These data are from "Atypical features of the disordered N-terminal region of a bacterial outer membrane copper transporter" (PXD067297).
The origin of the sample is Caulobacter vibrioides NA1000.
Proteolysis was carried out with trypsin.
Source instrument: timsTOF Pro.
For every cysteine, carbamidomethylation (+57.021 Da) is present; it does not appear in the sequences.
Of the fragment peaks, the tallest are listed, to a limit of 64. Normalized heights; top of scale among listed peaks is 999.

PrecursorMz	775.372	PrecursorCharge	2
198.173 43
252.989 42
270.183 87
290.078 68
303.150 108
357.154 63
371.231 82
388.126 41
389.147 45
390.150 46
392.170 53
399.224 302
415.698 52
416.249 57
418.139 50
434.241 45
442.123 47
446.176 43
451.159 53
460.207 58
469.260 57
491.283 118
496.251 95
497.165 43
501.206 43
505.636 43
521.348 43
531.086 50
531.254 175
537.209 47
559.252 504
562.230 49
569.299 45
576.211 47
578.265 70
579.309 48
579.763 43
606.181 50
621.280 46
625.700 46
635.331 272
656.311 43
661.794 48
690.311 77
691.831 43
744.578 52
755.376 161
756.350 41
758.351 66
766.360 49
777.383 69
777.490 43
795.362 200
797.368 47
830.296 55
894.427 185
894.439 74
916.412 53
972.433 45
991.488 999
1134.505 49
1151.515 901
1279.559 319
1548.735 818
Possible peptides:
* GLVECPVCGSTGVSK (99%)
Modifications: only the fixed ones; Calculated monoisotopic mass: 1548.7276 Da; Explained intensity: 54%; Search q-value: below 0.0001; Species: Caulobacter vibrioides; Observed mass: 1548.729 Da
Assigned peaks:
491.283: y_5
635.331: y_7
795.362: y_8
894.439: y_9
991.488: y_10
496.251: y_10++
1151.515: y_11
690.311: y_13++
270.183: b_3
399.224: b_4
559.252: b_5
656.311: b_6
755.376: b_7
972.433: b_9
1134.505: y_11-NH3
371.231: a_4
766.360: precursor-H2O++
290.078: int. EC
389.147: int. VEC